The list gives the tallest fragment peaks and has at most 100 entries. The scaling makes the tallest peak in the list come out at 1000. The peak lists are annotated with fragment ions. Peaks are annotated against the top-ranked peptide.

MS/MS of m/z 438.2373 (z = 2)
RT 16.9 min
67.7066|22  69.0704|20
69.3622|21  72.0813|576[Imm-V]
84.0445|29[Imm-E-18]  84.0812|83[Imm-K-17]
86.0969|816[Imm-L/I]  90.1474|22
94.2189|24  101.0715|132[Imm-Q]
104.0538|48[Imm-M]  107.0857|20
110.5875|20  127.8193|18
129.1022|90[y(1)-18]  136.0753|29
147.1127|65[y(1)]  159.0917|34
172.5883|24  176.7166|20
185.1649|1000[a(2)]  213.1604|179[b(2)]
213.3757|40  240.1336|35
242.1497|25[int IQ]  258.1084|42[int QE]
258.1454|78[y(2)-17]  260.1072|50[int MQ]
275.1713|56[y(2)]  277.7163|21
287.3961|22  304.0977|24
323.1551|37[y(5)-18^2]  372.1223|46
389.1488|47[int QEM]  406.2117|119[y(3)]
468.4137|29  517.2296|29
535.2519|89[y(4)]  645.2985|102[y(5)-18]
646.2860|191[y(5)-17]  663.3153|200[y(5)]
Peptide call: VIQEMQK 99%
Mods: none | Elemental formula: C37H66N10O12S | Calculated mass: 874.4582 Da | Precursor mass error: +2.1 ppm | Share of listed intensity explained: 89% | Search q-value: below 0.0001 | Residues the ladder does not order: V1-I2

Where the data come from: The sample material stems from Maribacter sp. MAR_2009_72. Recorded for this sample: strain: MAR_2009_72 (DSM 29384); material: cells; medium: HaHa_100V with 0.3 g/L casamino acids; treatment: galactose; dose: 2 g/L; time: harvest at OD600 0.25. For digestion, trypsin was used. Fragmentation: HCD; instrument: Q Exactive HF.